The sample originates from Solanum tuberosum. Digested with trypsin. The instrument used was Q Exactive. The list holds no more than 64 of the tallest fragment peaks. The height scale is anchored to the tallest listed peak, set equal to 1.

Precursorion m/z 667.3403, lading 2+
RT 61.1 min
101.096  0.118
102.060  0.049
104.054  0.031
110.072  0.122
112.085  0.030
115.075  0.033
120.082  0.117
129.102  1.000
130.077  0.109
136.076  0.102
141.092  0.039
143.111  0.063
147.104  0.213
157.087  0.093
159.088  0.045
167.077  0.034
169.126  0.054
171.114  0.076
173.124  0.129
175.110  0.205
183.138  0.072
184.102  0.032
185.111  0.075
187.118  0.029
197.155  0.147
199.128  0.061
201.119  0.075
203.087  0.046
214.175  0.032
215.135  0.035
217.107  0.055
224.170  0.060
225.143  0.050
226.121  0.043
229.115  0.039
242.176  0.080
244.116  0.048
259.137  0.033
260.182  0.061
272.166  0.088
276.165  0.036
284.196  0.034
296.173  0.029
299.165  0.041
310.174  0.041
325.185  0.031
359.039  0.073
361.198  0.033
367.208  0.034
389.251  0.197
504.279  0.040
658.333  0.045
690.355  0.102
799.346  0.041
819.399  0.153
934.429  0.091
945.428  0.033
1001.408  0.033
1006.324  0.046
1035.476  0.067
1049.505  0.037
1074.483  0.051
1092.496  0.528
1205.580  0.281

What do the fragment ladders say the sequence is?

The precursor appears at m/z 667.3403 with charge 2+; its neutral mass is 1332.666 Da.

y series read C-terminus first; origin at water plus a proton (19.018):
y2 276.165: +257.147 = possibly E + K, or R + T (order not shown)
y3 389.251: +113.086 = L/I
y4 504.279: +115.028 = D
y5 690.355: +186.076 = W
y6 819.399: +129.044 = E
y7 934.429: +115.030 = D
y8 1035.476: +101.047 = T
y9 1092.496: +57.020 = G
y10 1205.580: +113.084 = L/I
Going from the last y ion to the whole peptide (MH+): 128.09 = K

These steps get as far as KLGTDEWDL<gap 257.147>, leaving the gaps open. L is written for L/I.

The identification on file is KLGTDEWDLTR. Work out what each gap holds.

- TR: calculated 257.149, observed 257.147
Peptide mass: 1332.667 Da (calculated).

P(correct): 0.99
Annotated peaks:
276.165: y2
389.251: y3
504.279: y4
690.355: y5
819.399: y6
934.429: y7
1035.476: y8
1092.496: y9
1205.580: y10
945.428: b8
259.137: y2-NH3
1074.483: y9-H2O
658.333: precursor-H2O(2+)
112.085: Imm-R-NH3